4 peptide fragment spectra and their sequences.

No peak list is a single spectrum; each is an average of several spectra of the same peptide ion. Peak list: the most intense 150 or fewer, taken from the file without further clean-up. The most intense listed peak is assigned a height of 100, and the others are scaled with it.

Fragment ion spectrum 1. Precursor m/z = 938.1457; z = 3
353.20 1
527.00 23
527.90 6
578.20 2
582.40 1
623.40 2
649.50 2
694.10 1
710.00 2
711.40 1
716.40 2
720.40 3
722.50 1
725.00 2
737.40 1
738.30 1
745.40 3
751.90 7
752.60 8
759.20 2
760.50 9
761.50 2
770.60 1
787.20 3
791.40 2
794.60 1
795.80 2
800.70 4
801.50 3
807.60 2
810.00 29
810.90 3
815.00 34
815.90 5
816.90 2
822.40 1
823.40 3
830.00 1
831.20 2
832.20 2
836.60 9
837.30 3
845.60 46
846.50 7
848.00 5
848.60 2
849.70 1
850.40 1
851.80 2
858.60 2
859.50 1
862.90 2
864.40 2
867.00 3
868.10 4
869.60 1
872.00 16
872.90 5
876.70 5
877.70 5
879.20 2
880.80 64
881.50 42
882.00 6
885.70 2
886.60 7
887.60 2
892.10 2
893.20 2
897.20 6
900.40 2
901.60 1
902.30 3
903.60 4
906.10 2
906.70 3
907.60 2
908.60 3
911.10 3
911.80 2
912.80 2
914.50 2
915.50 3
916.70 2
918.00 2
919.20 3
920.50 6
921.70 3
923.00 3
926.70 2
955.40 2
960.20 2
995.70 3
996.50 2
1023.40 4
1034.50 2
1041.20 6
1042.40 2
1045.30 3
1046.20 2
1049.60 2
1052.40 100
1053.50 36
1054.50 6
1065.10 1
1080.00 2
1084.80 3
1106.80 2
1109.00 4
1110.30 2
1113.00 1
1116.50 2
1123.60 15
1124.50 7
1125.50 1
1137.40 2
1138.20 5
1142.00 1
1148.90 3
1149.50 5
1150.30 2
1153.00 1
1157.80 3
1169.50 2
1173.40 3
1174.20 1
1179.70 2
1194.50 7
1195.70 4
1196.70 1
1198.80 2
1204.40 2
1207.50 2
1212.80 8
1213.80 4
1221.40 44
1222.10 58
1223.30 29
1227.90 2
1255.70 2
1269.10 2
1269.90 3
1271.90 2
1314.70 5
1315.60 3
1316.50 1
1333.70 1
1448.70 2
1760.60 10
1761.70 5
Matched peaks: y9 787.20, y12 1052.40, y12^2+ 527.00, y13 1123.60, y14 1194.50, y21^2+ 886.60, b10 897.20, b18^2+ 760.50, b19^2+ 810.00, b20^2+ 845.60, b21 1760.60, b21^2+ 880.80, b20-H2O^2+ 836.60, b21-H2O^2+ 872.00, y12 isotope 1053.50, y13 isotope 1124.50, y14 isotope 1195.70, b21 isotope 1761.70
Likeliest peptide: ATVPAAAEGEGSPPAAAAVAAPPAAAEVGGGAR
Probability: 90%
Formula: C120H194N36O42

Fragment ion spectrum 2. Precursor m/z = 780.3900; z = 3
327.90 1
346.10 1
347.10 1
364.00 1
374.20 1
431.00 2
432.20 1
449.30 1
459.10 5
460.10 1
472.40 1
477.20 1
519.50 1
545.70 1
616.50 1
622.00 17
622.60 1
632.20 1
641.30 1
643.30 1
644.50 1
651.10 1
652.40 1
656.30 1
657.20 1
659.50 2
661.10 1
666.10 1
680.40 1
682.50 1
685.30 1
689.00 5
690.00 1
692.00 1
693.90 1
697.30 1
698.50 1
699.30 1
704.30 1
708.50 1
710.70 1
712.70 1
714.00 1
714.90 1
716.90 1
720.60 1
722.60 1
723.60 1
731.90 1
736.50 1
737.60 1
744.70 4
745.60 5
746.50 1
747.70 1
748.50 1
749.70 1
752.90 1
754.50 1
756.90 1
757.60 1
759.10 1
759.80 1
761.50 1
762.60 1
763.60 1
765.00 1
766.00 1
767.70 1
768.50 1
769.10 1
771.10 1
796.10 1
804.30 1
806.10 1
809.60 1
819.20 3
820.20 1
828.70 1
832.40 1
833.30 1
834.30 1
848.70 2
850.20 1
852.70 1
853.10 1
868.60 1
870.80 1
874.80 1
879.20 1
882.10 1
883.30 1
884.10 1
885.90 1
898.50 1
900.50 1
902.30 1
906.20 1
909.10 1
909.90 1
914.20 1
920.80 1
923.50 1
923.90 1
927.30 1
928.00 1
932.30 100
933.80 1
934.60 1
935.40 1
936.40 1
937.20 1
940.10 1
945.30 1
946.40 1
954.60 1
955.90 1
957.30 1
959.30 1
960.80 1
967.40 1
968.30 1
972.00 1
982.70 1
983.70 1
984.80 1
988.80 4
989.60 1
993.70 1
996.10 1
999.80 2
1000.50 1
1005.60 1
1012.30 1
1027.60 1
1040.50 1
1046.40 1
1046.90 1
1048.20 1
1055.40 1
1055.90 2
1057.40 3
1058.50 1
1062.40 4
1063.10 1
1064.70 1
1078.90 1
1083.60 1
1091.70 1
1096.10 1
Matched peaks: y12^2+ 689.00, y13^2+ 745.60, y14^2+ 819.20, y16^2+ 932.30, y16^3+ 622.00, y17^2+ 988.80, y17^3+ 659.50, y18^2+ 1062.40, b4-H2O 459.10, b4-H2O isotope 460.10
Likeliest peptide: ESFLPEFINGDFDSIRPEVK
Probability: 90%
Formula: C107H159N25O34

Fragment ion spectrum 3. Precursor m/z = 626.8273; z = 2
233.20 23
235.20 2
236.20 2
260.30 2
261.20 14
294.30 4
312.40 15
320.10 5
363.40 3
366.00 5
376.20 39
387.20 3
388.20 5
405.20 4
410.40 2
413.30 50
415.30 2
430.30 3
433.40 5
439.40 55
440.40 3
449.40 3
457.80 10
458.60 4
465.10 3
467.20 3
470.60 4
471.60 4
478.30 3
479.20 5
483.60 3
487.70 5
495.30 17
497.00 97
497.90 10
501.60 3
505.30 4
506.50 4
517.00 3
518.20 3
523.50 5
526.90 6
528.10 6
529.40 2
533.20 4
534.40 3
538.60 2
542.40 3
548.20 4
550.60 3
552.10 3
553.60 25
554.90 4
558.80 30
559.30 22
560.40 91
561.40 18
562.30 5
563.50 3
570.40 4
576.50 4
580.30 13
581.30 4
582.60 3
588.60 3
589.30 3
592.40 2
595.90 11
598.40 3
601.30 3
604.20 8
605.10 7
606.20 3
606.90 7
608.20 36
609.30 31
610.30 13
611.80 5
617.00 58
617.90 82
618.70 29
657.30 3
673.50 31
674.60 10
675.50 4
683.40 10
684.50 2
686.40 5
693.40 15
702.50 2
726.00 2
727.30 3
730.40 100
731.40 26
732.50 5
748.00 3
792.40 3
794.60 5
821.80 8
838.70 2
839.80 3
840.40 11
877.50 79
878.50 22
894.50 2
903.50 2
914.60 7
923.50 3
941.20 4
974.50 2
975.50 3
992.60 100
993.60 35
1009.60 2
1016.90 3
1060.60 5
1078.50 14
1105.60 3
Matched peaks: y2 312.40, y3 413.30, y4 560.40, y5 673.50, y6 730.40, y7 877.50, y7^2+ 439.40, y8 992.60, y8^2+ 497.00, y9 1105.60, y9^2+ 553.60, b2 261.20, b3 376.20, b5 580.30, b6 693.40, b7 840.40, b9 1078.50, y4-H2O 542.40, y8-NH3 975.50, b4-H2O 505.30, b8-H2O 923.50, b9-H2O 1060.60, a2 233.20, a4 495.30, prec-H2O^2+ 617.90, y4 isotope 561.40, b5 isotope 581.30, y5 isotope 674.60, y6 isotope 731.40, y7 isotope 878.50, y8 isotope 993.60
Likeliest peptide: FLDFGLFTHR
Probability: 99%
Formula: C61H85N15O14

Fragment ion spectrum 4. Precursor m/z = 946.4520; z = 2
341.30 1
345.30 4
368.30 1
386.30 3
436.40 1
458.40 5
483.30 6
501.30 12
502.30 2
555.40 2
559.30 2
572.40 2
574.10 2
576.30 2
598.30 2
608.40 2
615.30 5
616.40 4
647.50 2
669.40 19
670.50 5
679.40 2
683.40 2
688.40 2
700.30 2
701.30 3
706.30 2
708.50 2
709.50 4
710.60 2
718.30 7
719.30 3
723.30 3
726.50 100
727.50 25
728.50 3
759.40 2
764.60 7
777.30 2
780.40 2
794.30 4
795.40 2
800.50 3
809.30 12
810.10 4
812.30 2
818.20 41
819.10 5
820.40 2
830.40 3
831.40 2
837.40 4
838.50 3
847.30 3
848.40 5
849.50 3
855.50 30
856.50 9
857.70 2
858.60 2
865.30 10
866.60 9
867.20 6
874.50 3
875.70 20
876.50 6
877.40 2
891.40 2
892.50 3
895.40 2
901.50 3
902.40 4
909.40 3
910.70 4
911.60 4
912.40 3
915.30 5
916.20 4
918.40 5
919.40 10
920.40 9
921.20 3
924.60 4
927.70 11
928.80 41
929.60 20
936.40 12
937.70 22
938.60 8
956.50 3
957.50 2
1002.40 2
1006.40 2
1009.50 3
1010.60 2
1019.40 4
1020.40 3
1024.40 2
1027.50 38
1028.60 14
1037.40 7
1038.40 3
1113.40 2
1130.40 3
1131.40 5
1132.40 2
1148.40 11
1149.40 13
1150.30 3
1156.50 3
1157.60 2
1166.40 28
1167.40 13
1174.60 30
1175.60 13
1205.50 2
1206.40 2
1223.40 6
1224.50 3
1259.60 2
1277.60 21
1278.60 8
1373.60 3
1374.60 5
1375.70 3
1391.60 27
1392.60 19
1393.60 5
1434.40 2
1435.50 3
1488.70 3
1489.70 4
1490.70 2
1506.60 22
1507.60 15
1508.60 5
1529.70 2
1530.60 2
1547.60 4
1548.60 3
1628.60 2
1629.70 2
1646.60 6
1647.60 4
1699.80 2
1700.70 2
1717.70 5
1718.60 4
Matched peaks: y3 345.30, y4 458.40, y5 572.40, y6 669.40, y7 726.50, y8 855.50, y9 956.50, y10 1027.50, y11 1174.60, y12 1277.60, y13 1391.60, y14 1506.60, y15^2+ 818.20, y16^2+ 875.70, b4 386.30, b5 501.30, b6 615.30, b7 718.30, b8 865.30, b9 936.40, b10 1037.40, b11 1166.40, b12 1223.40, b15 1547.60, b16 1646.60, b17 1717.70, y5-NH3 555.40, y11-H2O 1156.50, y13-H2O 1373.60, y13-NH3 1374.60, y14-H2O 1488.70, y14-NH3 1489.70, y16-H2O^2+ 866.60, b5-H2O 483.30, b6-NH3 598.30, b7-H2O 700.30, b7-NH3 701.30, b8-H2O 847.30, b8-NH3 848.40, b9-H2O 918.40, b9-NH3 919.40, b10-H2O 1019.40, b11-H2O 1148.40, b11-NH3 1149.40, b12-H2O 1205.50, b16-NH3 1629.70, b17-H2O 1699.80, b17-NH3 1700.70, prec-H2O^2+ 937.70, b5 isotope 502.30, y6 isotope 670.50, b7 isotope 719.30, y7 isotope 727.50, b8-NH3 isotope 849.50, y8 isotope 856.50, y9 isotope 957.50, y10 isotope 1028.60, b10 isotope 1038.40, b11-NH3 isotope 1150.30, b11 isotope 1167.40, y11 isotope 1175.60, b12 isotope 1224.50, y12 isotope 1278.60, y13-NH3 isotope 1375.70, y13 isotope 1392.60, y14-NH3 isotope 1490.70, y14 isotope 1507.60, b15 isotope 1548.60, b16 isotope 1647.60, b17 isotope 1718.60
Likeliest peptide: AADKDNCFATEGPNLVAR
Probability: 99%
Formula: C79H126N24O28S

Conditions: Organism: Rattus norvegicus. Tandem mass spectra were obtained by CID. Expect fragment mass errors of up to 0.5 m/z.